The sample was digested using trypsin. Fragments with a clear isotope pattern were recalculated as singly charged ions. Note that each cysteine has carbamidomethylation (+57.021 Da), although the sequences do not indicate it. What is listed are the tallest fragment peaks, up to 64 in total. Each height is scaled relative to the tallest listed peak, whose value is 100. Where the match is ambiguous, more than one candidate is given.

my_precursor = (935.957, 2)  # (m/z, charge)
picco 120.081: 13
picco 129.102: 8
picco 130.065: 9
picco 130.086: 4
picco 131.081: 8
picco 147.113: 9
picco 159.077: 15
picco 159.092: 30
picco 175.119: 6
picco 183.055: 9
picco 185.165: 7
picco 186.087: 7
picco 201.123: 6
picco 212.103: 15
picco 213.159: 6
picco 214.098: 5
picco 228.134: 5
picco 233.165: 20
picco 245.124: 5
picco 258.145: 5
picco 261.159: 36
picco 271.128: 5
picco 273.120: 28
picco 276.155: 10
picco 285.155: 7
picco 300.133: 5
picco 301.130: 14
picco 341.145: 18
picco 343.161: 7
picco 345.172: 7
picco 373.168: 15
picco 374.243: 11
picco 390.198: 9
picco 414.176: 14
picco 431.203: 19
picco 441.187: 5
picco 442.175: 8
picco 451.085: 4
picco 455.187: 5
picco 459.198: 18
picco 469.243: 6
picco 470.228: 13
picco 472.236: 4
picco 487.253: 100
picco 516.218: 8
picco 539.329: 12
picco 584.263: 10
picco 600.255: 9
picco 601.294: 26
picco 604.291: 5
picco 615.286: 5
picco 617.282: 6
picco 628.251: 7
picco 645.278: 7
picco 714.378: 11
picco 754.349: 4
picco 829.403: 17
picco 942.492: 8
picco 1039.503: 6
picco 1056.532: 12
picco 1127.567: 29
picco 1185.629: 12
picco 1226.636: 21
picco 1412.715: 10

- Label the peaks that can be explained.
  129.102 y1-H2O
130.086 y1-NH3
131.081 a2
147.113 y1
159.077 b2
159.092 immonium W
186.087 internal-AN
212.103 internal-NP
228.134 internal-NI
245.124 a3
258.145 y2-H2O
273.120 b3
276.155 y2
285.155 internal-VAN
301.130 internal-NW
341.145 internal-PNE
343.161 internal-NID
373.168 y3-NH3
390.198 y3
431.203 a4
441.187 b4-H2O
442.175 b4-NH3
455.187 internal-NPNE
459.198 b4
469.243 y4-H2O
470.228 y4-NH3
472.236 internal-WWV
487.253 y4
584.263 y5-NH3
601.294 y5
617.282 a5
628.251 b5-NH3
645.278 b5
714.378 y6
829.403 y7
942.492 y8
1039.503 y9-NH3
1056.532 y9
1127.567 y10
1226.636 y11
1412.715 y12

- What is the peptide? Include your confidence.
    SANWWVANIDLNPNEK 99%

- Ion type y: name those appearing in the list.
  y1, y2, y3, y4, y5, y6, y7, y8, y9, y10, y11 and y12.